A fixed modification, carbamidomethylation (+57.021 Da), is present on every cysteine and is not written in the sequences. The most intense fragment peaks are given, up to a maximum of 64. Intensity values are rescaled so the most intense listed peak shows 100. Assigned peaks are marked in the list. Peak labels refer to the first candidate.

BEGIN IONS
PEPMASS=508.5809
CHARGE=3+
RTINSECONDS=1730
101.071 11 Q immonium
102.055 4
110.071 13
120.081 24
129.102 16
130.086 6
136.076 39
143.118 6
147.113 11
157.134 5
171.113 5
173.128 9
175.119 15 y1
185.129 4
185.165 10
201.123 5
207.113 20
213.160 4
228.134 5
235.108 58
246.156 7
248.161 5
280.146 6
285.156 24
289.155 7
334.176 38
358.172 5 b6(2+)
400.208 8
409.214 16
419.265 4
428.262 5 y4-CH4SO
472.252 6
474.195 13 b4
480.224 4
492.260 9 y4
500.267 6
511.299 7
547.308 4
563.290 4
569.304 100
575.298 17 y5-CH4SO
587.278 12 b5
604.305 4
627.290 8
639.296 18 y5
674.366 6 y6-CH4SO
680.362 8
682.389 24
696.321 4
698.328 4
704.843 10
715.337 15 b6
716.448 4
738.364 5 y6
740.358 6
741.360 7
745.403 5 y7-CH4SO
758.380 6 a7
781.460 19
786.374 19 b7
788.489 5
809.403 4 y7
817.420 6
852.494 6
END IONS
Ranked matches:
  SRDDLQAVM(ox)AM(ox)VR [very likely]
Calculated mass: 1522.7232 Da | Intensity explained: 21% | Backbone bonds with an ion: 7 of 12 | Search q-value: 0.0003 | Precursor neutral mass: 1522.721 Da | Residues whose order the peaks leave open: S1-D4, A10-V12

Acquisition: The peptides come from proteins digested with trypsin. Tandem mass spectra were obtained on Orbitrap Exploris 480 by means of HCD fragmentation.